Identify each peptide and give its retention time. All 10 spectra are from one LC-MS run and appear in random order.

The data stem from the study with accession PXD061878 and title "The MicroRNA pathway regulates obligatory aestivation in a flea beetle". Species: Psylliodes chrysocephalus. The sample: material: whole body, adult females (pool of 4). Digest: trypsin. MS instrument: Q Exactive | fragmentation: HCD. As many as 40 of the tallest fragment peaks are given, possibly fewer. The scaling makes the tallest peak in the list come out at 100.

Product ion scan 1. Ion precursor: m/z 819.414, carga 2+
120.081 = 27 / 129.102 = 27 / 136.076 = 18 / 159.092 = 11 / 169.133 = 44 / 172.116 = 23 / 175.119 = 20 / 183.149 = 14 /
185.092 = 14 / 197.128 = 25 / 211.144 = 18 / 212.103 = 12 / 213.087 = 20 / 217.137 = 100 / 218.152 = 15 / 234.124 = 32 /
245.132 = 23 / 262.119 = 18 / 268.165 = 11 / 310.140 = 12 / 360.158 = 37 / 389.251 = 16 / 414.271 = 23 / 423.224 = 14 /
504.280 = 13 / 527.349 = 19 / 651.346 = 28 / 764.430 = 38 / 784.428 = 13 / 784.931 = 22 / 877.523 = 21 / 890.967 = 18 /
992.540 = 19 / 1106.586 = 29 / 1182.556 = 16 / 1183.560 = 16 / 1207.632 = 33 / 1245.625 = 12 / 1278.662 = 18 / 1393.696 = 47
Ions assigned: 175.12 = y1 +R, 389.25 = y3 +TI, 504.28 = y4 +D, 651.35 = y5 +F, 764.43 = y6 +L, 877.52 = y7 +I, 992.54 = y8 +D, 1106.59 = y9 +N, 1207.63 = y10 +T, 1278.66 = y11 +A, 1393.70 = y12 +D, 245.13 = b2 +MI, 360.16 = b3 +D, 217.14 = a2, 120.08 = Imm-F
Peptide: MIDATNDILFDTIR
Probability correct: 99%
Runners-up: n/a
RT (min): 70.1

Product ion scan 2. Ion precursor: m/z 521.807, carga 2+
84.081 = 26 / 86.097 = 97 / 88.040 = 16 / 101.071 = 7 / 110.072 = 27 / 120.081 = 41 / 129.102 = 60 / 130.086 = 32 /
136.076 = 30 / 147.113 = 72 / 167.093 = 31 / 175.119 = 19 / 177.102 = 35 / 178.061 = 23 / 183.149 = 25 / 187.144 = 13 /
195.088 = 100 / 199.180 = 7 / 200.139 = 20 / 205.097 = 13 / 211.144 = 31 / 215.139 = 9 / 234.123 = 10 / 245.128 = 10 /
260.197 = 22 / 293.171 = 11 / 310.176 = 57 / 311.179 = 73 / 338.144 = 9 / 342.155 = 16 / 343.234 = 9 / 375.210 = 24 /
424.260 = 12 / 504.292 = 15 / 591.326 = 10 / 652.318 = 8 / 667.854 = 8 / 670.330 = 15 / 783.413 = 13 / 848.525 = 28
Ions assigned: 147.11 = y1 +K, 260.20 = y2 +I, 848.53 = y7, 195.09 = b2 +GH, 342.16 = b3 +F, 670.33 = b6 +QSL, 783.41 = b7 +L, 129.10 = y1-H2O, 130.09 = y1-NH3, 652.32 = b6-H2O, 167.09 = a2, 84.08 = Imm-K-NH3, 86.10 = Imm-L/I, 101.07 = Imm-Q, 110.07 = Imm-H, 120.08 = Imm-F
Peptide: GHFQSLLIK
Probability correct: 99%
Runners-up: n/a
RT (min): 27.9

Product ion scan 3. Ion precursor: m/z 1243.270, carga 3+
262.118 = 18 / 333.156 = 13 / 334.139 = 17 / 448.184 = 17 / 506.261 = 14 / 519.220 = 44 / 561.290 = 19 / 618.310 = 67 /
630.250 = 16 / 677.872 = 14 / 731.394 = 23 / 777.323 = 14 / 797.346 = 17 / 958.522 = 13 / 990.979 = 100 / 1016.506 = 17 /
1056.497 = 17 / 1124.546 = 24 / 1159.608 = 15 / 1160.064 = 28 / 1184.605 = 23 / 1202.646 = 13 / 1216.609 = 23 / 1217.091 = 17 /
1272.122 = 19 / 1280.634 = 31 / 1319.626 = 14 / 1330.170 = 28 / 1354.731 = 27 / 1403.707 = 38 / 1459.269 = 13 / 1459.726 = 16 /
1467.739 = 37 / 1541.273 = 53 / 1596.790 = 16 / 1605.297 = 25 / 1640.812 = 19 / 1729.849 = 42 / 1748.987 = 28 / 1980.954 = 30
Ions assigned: 561.29 = y5, 618.31 = y6 +G, 731.39 = y7 +L, 958.52 = y9 +NL, 1202.65 = y11 +LM, 1729.85 = y16, 1016.51 = y19 2+ +SSK, 1124.55 = y21 2+ +SE, 1160.06 = y22 2+ +A, 1216.61 = y23 2+ +L, 1280.63 = y24 2+ +Q, 1330.17 = y25 2+ +V, 1403.71 = y26 2+ +F, 1467.74 = y27 2+ +Q, 1541.27 = y28 2+ +F, 1605.30 = y29 2+ +Q, 1640.81 = y30 2+ +A, 334.14 = b3 +DAF, 448.18 = b4 +N, 519.22 = b5 +A, 1272.12 = y24-NH3 2+, 1596.79 = y29-NH3 2+, 630.25 = b6-NH3, 777.32 = b7-NH3, 1980.95 = b18-H2O, 990.98 = b18-H2O 2+, 262.12 = internal-FN, 333.16 = internal-AFN
Peptide: DAFNAQFQFVQLASESSKPSNNDLMNLLGPTSEK
Probability correct: 99%
Runners-up: n/a
RT (min): 80.4

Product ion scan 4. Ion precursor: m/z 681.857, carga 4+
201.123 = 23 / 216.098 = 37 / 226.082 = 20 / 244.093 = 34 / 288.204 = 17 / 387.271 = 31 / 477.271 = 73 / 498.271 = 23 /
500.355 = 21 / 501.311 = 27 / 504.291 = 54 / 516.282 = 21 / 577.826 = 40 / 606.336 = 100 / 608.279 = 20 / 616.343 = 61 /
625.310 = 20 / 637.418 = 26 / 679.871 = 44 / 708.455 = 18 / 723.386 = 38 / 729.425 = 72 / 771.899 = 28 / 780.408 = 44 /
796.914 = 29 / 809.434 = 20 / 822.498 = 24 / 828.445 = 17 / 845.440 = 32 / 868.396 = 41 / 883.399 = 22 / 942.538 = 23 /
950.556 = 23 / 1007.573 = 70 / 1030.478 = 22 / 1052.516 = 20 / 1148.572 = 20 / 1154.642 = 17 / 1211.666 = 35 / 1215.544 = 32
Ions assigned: 288.20 = y2 +LR, 387.27 = y3 +V, 500.36 = y4 +I, 637.42 = y5 +H, 708.46 = y6 +A, 822.50 = y7 +N, 950.56 = y9 +GA, 1007.57 = y10 +G, 504.29 = y10 2+, 1154.64 = y11 +F, 577.83 = y11 2+, 1211.67 = y12 +G, 606.34 = y12 2+, 679.87 = y13 2+ +F, 723.39 = y14 2+ +S, 780.41 = y15 2+ +N, 244.09 = b2 +NE, 868.40 = b8, 1052.52 = b10 +LA, 771.90 = y15-NH3 2+, 828.45 = y16-NH3 2+, 226.08 = b2-H2O, 1148.57 = b11-NH3, 216.10 = a2, 625.31 = internal-PWNGGI
Peptide: NEPWNGGILAINSFGFGGANAHIVLR
Probability correct: 99%
Runners-up: n/a
RT (min): 75.3

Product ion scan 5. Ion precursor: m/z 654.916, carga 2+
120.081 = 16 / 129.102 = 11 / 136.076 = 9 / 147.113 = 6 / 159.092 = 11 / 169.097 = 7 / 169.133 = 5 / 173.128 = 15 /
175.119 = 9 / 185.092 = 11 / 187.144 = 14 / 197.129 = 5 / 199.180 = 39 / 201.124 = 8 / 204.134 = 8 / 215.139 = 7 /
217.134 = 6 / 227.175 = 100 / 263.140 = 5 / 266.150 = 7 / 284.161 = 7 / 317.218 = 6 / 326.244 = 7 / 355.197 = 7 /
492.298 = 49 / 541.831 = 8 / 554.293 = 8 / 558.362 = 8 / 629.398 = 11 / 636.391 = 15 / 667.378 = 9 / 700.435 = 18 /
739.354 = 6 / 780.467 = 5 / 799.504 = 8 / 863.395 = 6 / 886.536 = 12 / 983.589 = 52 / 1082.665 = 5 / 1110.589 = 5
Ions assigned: 147.11 = y1 +K, 204.13 = y2 +G, 317.22 = y3 +I, 558.36 = y6 +GAI, 629.40 = y7 +A, 700.44 = y8 +A, 799.50 = y9 +V, 886.54 = y10 +S, 983.59 = y11 +P, 492.30 = y11 2+, 1082.67 = y12 +V, 541.83 = y12 2+, 227.18 = b2 +LL, 326.24 = b3 +V, 129.10 = y1-H2O, 199.18 = a2, 169.13 = internal-VP-CO, 185.09 = internal-PS, 197.13 = internal-VP, 266.15 = internal-VPS-H2O, 284.16 = internal-VPS, 355.20 = internal-PSVA
Peptide: LLVPSVAAGAIIGK
Probability correct: 99%
Runners-up: n/a
RT (min): 60.7

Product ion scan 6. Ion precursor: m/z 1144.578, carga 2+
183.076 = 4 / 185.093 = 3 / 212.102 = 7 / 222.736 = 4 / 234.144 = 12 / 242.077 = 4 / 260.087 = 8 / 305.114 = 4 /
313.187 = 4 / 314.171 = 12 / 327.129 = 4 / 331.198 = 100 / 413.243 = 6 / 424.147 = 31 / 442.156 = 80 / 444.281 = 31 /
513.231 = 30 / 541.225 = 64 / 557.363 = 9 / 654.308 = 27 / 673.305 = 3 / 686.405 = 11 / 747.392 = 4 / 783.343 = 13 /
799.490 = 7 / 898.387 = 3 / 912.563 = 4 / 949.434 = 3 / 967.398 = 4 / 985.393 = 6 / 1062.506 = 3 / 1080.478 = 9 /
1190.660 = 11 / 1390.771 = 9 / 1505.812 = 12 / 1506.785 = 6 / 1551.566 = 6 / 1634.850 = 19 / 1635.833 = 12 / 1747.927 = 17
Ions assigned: 234.14 = y2 +SK, 331.20 = y3 +P, 444.28 = y4 +L, 557.36 = y5 +L, 686.41 = y6 +E, 799.49 = y7 +L, 912.56 = y8 +L, 1190.66 = y10 +DY, 1390.77 = y12 +SI, 1505.81 = y13 +D, 1634.85 = y14 +E, 1747.93 = y15 +L, 183.08 = b2 +(-17.03)-QA, 327.13 = b4 +GS, 442.16 = b5 +D, 541.23 = b6 +V, 654.31 = b7 +L, 783.34 = b8 +E, 898.39 = b9 +D, 985.39 = b10 +S, 313.19 = y3-H2O, 314.17 = y3-NH3, 424.15 = b5-H2O, 967.40 = b10-H2O, 1080.48 = b11-H2O, 212.10 = a3, 513.23 = a6, 185.09 = internal-PS, 242.08 = internal-GSD-H2O, 260.09 = internal-GSD
Peptide: (-17.03)-QAGSDVLEDSIDYLLELLPSK
Probability correct: 99%
Runners-up: n/a
RT (min): 98.1

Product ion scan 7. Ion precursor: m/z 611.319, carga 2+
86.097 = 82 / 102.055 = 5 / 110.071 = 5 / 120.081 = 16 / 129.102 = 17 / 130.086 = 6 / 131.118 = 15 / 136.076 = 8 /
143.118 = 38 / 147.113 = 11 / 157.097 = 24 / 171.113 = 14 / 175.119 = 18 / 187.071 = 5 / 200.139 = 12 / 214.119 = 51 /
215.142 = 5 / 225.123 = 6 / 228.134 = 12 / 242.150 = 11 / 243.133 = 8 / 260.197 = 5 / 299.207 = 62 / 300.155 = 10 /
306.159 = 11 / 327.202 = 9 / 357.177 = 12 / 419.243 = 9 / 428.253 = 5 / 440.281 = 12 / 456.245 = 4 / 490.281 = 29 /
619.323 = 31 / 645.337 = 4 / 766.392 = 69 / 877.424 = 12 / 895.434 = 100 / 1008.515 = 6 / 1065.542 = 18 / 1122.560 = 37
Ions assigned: 175.12 = y1 +R, 306.16 = y2 +M, 419.24 = y3 +L, 490.28 = y4 +A, 619.32 = y5 +E, 766.39 = y6 +F, 895.43 = y7 +E, 1008.52 = y8 +I, 1065.54 = y9 +G, 1122.56 = y10 +G, 157.10 = b2 +VG, 214.12 = b3 +G, 327.20 = b4 +I, 456.25 = b5 +E, 877.42 = y7-H2O, 129.10 = a2, 299.21 = a4, 428.25 = a5, 143.12 = internal-GI-CO, 171.11 = internal-GI, 225.12 = internal-IE-H2O, 228.13 = internal-GGI, 243.13 = internal-IE, 300.16 = internal-GIE, 357.18 = internal-GGIE, 86.10 = Imm-L/I, 102.06 = Imm-E, 120.08 = Imm-F
Peptide: VGGIEFEALMR
Probability correct: 99%
Runners-up: n/a
RT (min): 57.5

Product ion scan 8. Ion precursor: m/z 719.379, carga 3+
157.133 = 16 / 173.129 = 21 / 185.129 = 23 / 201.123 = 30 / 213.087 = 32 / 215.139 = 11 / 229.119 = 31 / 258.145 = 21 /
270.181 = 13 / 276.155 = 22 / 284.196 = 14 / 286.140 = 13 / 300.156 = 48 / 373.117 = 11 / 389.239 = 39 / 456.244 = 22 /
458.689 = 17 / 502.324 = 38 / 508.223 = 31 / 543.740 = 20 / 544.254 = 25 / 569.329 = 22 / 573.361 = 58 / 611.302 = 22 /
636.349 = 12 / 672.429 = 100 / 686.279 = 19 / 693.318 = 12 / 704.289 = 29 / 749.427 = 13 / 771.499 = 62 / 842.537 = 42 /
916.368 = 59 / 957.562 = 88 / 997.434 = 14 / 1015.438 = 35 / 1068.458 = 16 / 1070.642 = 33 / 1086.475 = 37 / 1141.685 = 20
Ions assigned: 276.16 = y2 +EK, 389.24 = y3 +I, 502.32 = y4 +I, 573.36 = y5 +A, 672.43 = y6 +V, 771.50 = y7 +V, 842.54 = y8 +A, 957.56 = y9 +D, 1070.64 = y10 +L, 1141.69 = y11 +A, 201.12 = b2 +VT, 544.25 = b5 +LDD, 704.29 = b6 +C(+57.02), 916.37 = b8 +PD, 1015.44 = b9 +V, 1086.48 = b10 +A, 258.15 = y2-H2O, 686.28 = b6-H2O, 997.43 = b9-H2O, 1068.46 = b10-H2O, 173.13 = a2, 157.13 = internal-AL-CO, 185.13 = internal-AL, 213.09 = internal-PD, 215.14 = internal-TL, 229.12 = internal-LD, 270.18 = internal-AVV, 284.20 = internal-VAL, 286.14 = internal-DVA, 300.16 = internal-ALD, 373.12 = internal-DC(+57.02)P, 611.30 = internal-PDVALD
Peptide: VTLDDC(+57.02)PDVALDAVVAIIEK
Probability correct: 99%
Runners-up: n/a
RT (min): 87.8

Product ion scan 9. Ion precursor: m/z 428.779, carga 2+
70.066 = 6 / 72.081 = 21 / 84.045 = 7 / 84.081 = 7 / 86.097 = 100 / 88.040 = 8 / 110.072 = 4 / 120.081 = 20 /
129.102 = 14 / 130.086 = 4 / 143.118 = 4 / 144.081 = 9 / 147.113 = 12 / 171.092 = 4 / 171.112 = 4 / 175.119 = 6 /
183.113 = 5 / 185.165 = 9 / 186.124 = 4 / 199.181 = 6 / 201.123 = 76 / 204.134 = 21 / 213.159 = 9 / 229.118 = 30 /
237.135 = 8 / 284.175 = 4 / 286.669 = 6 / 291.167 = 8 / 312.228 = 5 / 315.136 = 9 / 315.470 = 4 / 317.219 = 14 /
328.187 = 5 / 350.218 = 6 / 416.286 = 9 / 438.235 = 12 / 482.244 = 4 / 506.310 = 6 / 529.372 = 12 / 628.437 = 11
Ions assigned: 147.11 = y1 +K, 204.13 = y2 +G, 317.22 = y3 +L, 416.29 = y4 +V, 529.37 = y5 +I, 628.44 = y6 +V, 229.12 = b2 +DL, 328.19 = b3 +V, 129.10 = y1-H2O, 130.09 = y1-NH3, 186.12 = y2-H2O, 88.04 = a1, 201.12 = a2, 143.12 = internal-LG-CO, 171.11 = internal-LG, 185.17 = internal-LV-CO, 213.16 = internal-LV, 312.23 = internal-VIV, 72.08 = Imm-V, 84.08 = Imm-K-NH3, 86.10 = Imm-L/I
Peptide: DLVIVLGK
Probability correct: 99%
Runners-up: n/a
Probably co-isolated: VHLVGIDIFSGK [z=3] - 237.14 = b2, 291.17 = y3, 350.22 = b3, 438.24 = y4, 506.31 = b5
RT (min): 53.0

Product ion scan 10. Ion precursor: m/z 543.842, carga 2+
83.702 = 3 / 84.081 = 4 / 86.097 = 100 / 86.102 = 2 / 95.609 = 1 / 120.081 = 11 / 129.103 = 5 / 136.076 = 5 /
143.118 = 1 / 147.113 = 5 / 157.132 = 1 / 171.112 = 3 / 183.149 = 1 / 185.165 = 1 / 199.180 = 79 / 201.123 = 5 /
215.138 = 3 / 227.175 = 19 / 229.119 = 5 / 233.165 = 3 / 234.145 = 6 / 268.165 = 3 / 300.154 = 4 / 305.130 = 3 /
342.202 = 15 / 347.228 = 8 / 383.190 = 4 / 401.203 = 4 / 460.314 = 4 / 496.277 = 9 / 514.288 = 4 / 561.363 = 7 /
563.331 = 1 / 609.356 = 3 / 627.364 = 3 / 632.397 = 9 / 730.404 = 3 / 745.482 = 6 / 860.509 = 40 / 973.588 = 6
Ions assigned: 147.11 = y1 +K, 234.15 = y2 +S, 347.23 = y3 +L, 460.31 = y4 +L, 561.36 = y5 +T, 632.40 = y6 +A, 745.48 = y7 +L, 860.51 = y8 +D, 973.59 = y9 +I, 227.18 = b2 +II, 342.20 = b3 +D, 627.36 = b6 +LAT, 129.10 = y1-H2O, 609.36 = b6-H2O, 199.18 = a2, 201.12 = internal-LS, 215.14 = internal-TL, 229.12 = internal-ID, 300.15 = internal-DLA, 401.20 = internal-DLAT, 84.08 = Imm-K-NH3, 86.10 = Imm-L/I
Peptide: IIDLATLLSK
Probability correct: 99%
Runners-up: n/a
RT (min): 71.0